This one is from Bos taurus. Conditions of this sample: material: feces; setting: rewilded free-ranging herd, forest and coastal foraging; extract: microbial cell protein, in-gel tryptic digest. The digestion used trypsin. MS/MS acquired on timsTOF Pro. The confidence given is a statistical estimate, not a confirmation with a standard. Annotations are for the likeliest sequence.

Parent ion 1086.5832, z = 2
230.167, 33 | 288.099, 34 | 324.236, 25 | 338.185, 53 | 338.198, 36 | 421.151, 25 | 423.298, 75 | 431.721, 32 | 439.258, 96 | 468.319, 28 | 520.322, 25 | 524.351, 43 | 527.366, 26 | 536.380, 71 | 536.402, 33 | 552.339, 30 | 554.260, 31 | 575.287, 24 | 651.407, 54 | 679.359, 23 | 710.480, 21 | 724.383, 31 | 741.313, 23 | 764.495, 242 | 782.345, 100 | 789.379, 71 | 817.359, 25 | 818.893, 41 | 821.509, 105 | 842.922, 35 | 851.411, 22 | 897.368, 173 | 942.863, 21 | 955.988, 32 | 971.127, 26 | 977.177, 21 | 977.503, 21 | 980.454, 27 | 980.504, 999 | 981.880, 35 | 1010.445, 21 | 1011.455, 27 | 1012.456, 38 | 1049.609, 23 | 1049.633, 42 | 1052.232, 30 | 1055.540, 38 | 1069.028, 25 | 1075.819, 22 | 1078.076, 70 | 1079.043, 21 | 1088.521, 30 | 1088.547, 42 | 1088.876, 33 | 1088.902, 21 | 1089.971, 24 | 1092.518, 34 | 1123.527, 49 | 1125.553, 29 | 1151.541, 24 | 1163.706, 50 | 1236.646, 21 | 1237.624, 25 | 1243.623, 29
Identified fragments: [(338.185, "y2"), (423.298, "b4"), (439.258, "internal-PLLD"), (536.380, "b5"), (552.339, "internal-PLLDI"), (554.260, "y4"), (651.407, "b6"), (764.495, "b7"), (782.345, "y7"), (818.893, "y15(2+)"), (821.509, "b8"), (897.368, "y8"), (980.504, "y18(2+)"), (1010.445, "y9"), (1049.633, "b10"), (1078.076, "p-NH3(2+)"), (1123.527, "y10"), (1236.646, "y11")]
Possible sequences:
* LVPLLDIGDIIIDGGNSEYR [very high, 99%]
PTMs: none; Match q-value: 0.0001; Taxon: Bos taurus; Observed mass: 2171.152 Da; Residues whose order the peaks leave open: L1-V2, P3-L4, G14-N16, S17-E18, Y19-R20